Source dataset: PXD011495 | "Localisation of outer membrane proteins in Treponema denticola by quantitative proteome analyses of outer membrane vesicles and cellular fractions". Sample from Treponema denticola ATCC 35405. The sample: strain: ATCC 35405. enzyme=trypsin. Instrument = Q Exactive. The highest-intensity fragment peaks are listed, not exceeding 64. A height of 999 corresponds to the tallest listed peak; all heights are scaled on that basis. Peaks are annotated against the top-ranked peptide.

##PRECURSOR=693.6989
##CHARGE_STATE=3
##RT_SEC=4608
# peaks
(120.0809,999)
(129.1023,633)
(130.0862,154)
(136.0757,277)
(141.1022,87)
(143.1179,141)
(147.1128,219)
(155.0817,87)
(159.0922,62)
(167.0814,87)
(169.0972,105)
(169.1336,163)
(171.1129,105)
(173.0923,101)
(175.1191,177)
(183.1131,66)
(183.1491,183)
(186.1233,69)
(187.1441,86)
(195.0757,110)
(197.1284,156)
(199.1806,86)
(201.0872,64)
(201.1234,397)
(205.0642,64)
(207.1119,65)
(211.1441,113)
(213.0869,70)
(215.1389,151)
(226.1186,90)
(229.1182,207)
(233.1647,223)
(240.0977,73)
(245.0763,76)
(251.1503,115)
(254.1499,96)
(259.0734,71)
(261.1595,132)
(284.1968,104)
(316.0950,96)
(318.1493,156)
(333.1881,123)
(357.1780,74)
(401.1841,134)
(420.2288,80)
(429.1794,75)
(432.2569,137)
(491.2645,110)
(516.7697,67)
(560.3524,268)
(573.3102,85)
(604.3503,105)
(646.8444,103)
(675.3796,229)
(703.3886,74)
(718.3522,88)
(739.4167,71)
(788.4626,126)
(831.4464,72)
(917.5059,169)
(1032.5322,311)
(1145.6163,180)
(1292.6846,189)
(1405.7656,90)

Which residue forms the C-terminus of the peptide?
Arginine, i.e. R.

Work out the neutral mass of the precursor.
2078.075 Da, where the mass equals 3 times (m/z − 1.00728).

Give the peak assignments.
immonium F (120.0809), int. GI-CO (143.1179), int. GI (171.1129), y1 (175.1191), a2 (201.1234), int. M(+15.99)G (205.0642), b2 (229.1182), int. IF-CO (233.1647), int. DE (245.0763), int. IF (261.1595), int. GII (284.1968), int. M(+15.99)GI (318.1493), y3 (333.1881), b3 (357.1780), y4 (432.2569), y9 2+ (516.7697), y5 (560.3524), y10 2+ (573.3102), y11 2+ (646.8444), y6 (675.3796), y12 2+ (703.3886), y7 (788.4626), y8 (917.5059), y9 (1032.5322), y10 (1145.6163), y11 (1292.6846), y12 (1405.7656)

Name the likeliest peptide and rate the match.
1) VEQM(+15.99)GIIFIDEIDKVASR, probability 0.99